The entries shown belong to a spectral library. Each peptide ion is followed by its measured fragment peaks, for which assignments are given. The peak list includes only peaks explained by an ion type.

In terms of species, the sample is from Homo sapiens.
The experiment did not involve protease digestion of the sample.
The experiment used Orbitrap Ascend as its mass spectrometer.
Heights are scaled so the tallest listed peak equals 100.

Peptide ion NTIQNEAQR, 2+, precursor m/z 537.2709
(175.119,7) <y1>
(188.103,15) <a2>
(198.088,10) <b2-H2O>
(216.098,14) <b2>
(242.150,2) <int IQ>
(303.178,4) <y2>
(311.172,11) <b3-H2O>
(312.156,1) <b3-NH3>
(329.183,6) <b3>
(374.215,10) <y3>
(503.258,8) <y4>
(600.274,3) <y5-NH3>
(617.301,40) <y5>
(727.350,14) <y6-H2O>
(728.334,19) <y6-NH3>
(745.360,100) <y6>
(841.422,2) <y7-NH3>
(858.444,70) <y7>
(941.483,1) <y8-H2O>
(959.493,3) <y8>
P(correct): 99%

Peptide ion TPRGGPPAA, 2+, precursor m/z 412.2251
(258.145,5) <y3>
(367.701,6) <b8^2>
(368.205,10) <int PRGG>
(451.241,4) <b5-H2O>
(465.257,27) <int PRGGP>
(469.252,29) <b5>
(538.310,28) <a6>
(562.310,29) <int PRGGPP>
(566.306,100) <b6>
(635.362,8) <a7>
(645.346,53) <b7-H2O>
(663.357,37) <b7>
(706.399,8) <a8>
(716.383,11) <b8-H2O>
(722.390,3) <y8>
(734.394,11) <b8>
P(correct): 98%

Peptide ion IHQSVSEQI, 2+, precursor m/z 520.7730
(132.102,12) <y1>
(242.150,13) <y2-H2O>
(243.134,17) <y2-NH3>
(251.150,16) <b2>
(547.299,18) <b5-H2O>
(565.309,28) <b5>
(652.341,20) <b6>
(763.375,24) <b7-H2O>
(781.382,30) <b7>
(891.438,12) <b8-H2O>
(909.448,100) <b8>
P(correct): 99%